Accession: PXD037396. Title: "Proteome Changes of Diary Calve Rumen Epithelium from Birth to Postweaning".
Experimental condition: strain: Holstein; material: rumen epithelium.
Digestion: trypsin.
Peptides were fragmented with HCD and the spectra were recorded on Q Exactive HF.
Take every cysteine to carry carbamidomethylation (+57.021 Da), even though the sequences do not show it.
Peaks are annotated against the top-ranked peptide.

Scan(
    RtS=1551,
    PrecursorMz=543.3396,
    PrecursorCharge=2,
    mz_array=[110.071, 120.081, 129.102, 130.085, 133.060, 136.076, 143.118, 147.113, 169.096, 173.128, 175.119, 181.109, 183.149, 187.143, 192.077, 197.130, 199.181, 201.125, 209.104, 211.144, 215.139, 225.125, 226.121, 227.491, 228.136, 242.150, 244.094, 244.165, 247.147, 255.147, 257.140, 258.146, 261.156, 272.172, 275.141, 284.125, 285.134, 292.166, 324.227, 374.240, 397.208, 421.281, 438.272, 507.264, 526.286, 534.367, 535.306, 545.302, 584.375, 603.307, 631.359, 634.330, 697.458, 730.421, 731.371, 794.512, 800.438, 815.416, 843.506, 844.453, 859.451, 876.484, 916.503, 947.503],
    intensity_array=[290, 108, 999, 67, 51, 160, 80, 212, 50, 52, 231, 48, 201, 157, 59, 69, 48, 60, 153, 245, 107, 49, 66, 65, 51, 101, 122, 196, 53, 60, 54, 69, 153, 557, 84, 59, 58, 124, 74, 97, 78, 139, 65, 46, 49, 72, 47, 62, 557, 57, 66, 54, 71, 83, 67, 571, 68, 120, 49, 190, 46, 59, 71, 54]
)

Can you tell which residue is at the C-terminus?
Lysine (K)

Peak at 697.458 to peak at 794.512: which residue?
The residue mass of proline (P) is 97.053, which matches the gap of 97.054.

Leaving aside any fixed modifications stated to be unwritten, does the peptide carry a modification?
No, nothing to report.

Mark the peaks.
147.113 [y1 +K]; 261.156 [y2 +N]; 374.240 [y3 +I]; 244.165 [y4²⁺ +L]; 584.375 [y5 +P]; 697.458 [y6 +L]; 794.512 [y7 +P]; 292.166 [b2 +YK]; 129.102 [y1-H2O]; 130.085 [y1-NH3]; 275.141 [b2-NH3]; 324.227 [LPL internal]; 421.281 [PLPL internal]; 438.272 [PLIN internal]; 534.367 [PLPLI internal]; 136.076 [Imm-Y]

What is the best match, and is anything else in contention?
- YKPLPLINK	very high

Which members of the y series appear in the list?
y1, y2, y3, y4, y5, y6 and y7.

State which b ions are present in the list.
b2.